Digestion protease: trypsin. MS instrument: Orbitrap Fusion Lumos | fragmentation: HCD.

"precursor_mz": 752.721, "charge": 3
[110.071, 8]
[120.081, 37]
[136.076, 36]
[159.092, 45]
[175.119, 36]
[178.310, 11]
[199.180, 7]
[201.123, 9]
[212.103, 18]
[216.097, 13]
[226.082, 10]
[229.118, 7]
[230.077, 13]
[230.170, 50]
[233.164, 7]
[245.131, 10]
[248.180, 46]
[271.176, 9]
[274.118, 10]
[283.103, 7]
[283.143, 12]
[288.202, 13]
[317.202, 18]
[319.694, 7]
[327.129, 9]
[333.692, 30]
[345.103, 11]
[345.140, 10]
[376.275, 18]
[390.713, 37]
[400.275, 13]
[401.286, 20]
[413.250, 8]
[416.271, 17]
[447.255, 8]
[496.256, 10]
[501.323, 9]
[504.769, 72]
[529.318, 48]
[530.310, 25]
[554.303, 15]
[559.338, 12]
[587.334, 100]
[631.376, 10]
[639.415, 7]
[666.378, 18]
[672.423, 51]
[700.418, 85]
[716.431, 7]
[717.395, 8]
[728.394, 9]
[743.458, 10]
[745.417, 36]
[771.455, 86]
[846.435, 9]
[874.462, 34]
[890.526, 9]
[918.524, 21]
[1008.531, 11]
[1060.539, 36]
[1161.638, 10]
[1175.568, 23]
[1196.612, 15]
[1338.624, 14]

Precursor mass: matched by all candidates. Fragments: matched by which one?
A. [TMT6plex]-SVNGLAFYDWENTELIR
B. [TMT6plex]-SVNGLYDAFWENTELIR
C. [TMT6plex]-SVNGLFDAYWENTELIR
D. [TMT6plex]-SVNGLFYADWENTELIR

(A)
b and y ions matched to peaks: 17 for A, 13 for B, 13 for C and 14 for D.

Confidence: 0.99
Assigned peaks:
120.081: Imm-F
136.076: Imm-Y
159.092: Imm-W
175.119: y1
216.097: internal NT
230.170: tag ion
271.176: y2-NH3
288.202: y2
317.202: b1
327.129: internal ENT-H2O
345.140: internal ENT
401.286: y3
416.271: b2
530.310: b3
559.338: a4
587.334: b4
631.376: y5
672.423: a5
700.418: b5
728.394: y6-NH3
743.458: a6
745.417: y6
771.455: b6
874.462: y7
890.526: a7
918.524: b7
1060.539: y8
1175.568: y9
1196.612: b9
1338.624: y10